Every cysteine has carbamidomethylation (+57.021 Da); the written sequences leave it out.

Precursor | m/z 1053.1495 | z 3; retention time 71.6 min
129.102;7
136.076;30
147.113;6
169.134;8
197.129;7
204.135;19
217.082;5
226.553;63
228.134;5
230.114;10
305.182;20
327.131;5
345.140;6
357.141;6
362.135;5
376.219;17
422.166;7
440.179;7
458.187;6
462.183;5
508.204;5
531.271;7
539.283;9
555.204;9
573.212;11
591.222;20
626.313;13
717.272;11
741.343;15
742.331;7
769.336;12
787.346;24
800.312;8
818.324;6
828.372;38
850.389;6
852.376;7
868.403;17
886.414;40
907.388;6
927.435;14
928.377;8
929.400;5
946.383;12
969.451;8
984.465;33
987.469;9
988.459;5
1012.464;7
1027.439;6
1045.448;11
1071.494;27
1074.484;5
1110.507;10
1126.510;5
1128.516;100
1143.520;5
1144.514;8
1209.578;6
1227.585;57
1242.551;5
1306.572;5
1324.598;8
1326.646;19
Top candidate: ETGSTDPVVTSSYYDTQVVGSGVSDSYATGK
Est. probability: 99%
Precursor mass error: +0.3 ppm; Cleavages seen: 20 of 30; From protein: Uncharacterized protein (Ferpe_1999, H9UEV4); Location: 694-724; Species: Fervidobacterium pennivorans; Residues whose order the peaks leave open: E1-D6, P7-V8, S12-Y13, Y14-Q17
Labelled peaks:
| m/z | ion |
|---|---|
| 129.10 | y1-H2O |
| 136.08 | imm. Y |
| 147.11 | y1 |
| 169.13 | int(PV-CO) |
| 197.13 | int(PV) |
| 204.14 | y2 |
| 217.08 | int(TD) |
| 228.13 | int(QV) |
| 230.11 | int(TQ) |
| 305.18 | y3 |
| 327.13 | int(DTQ-H2O) |
| 345.14 | int(DTQ) |
| 357.14 | b4-H2O |
| 376.22 | y4 |
| 458.19 | b5-H2O |
| 508.20 | int(YDTQ) |
| 539.28 | y5 |
| 573.21 | b6-H2O |
| 591.22 | b6 |
| 626.31 | y6 |
| 741.34 | y7 |
| 769.34 | b8-H2O |
| 787.35 | b8 |
| 828.37 | y8 |
| 868.40 | b9-H2O |
| 886.41 | b9 |
| 927.44 | y9 |
| 969.45 | b10-H2O |
| 984.47 | y10 |
| 987.47 | b10 |
| 1071.49 | y11 |
| 1074.48 | b11 |
| 1110.51 | y12-H2O |
| 1128.52 | y12 |
| 1143.52 | b12-H2O |
| 1209.58 | y13-H2O |
| 1227.59 | y13 |
| 1306.57 | b13-H2O |
| 1324.60 | b13 |
| 1326.65 | y14 |

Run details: Taxonomy: Fervidobacterium pennivorans DSM 9078. The peptides result from digestion with trypsin. Acquisition instrument: Orbitrap Exploris 480.